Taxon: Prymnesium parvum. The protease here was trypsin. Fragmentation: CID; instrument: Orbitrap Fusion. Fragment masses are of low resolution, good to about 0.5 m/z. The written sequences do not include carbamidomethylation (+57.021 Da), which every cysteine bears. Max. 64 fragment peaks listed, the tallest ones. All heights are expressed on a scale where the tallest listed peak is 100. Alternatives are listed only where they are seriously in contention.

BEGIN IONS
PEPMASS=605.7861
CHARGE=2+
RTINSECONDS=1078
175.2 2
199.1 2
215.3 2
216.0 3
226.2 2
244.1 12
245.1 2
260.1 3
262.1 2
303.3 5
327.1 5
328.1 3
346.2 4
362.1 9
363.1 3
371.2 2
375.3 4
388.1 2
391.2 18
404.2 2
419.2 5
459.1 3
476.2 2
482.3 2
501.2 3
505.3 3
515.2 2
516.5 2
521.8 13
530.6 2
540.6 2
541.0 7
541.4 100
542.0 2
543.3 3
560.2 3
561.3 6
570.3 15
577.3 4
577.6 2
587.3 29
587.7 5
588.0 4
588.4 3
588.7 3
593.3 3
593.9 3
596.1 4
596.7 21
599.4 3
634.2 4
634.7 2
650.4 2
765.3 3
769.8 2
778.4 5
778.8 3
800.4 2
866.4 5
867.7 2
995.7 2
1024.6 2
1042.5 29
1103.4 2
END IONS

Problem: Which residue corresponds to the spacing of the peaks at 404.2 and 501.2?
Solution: The step is 97.0; proline (P) has residue mass 97.1 and matches it.

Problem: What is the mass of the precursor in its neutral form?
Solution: Neutral mass = 2 × (m/z − 1.00728) = 1209.558 Da.

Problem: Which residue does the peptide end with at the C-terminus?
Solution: Lysine (K).

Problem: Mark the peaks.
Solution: {"244.1": "y(2)-H2O", "262.1": "y(2)", "404.2": "y(4)", "482.3": "b(5)", "501.2": "y(5)", "521.8": "y(10)²⁺", "570.3": "y(11)²⁺", "596.7": "parent-H2O²⁺", "1042.5": "y(10)"}

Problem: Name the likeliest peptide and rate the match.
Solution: APPTDNNPAADK
Probability correct: 99%
Could also be: nothing close

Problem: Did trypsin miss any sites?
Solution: The peptide contains none.

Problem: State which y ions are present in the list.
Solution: y2, y4, y5, y10 and y11.

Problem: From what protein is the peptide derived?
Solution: NAD(+) ADP-ribosyltransferase (AB1Y20_005782, A0AB34J1Z4), residues 115 to 126.